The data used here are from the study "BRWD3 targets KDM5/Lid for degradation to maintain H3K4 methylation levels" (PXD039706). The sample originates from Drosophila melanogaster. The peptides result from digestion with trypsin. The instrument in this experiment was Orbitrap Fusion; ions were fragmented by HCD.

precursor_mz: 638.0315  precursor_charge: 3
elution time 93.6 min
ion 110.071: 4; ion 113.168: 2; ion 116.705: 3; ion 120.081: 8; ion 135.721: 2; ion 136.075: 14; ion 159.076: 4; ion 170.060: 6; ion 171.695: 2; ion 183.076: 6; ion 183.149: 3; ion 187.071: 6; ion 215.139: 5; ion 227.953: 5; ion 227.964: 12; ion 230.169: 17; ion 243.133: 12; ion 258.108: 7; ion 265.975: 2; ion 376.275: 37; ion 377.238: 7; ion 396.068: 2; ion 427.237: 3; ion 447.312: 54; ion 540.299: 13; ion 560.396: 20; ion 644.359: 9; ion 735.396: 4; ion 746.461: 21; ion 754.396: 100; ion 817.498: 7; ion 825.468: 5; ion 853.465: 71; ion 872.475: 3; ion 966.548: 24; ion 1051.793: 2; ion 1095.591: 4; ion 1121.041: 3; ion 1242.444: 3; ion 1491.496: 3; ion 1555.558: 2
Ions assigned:
y1 +K(tmt) 376.275
y2 +A 447.312
y3 +L 560.396
y5 +GE 746.461
y6 +A 817.498
b1 +(tmt)-F 377.238
b2 +Y 540.299
b4 +VD 754.396
b5 +V 853.465
b6 +L 966.548
b7 +E 1095.591
a5 825.468
internal GE-28 159.076
internal GE 187.071
internal LE-28 215.139
internal LE 243.133
internal EAG 258.108
immonium F 120.081
immonium Y 136.075
intact tag 230.169
What it could be:
- (tmt)-FYVDVLEAGELAK(tmt): 99%
PTMs: a TMT 6/10/11-plex tag on the N-terminus and a TMT 6/10/11-plex tag on K13 | Formula: C84[13C]8H144N16[15N]2O25 | Share of listed intensity explained: 84% | Protein match: Probable N-acetyltransferase san (san, Q9NHD5) | Location: 35-47 | Species: Drosophila melanogaster | Order not fixed by the main ion series: V3-D4, G9-E10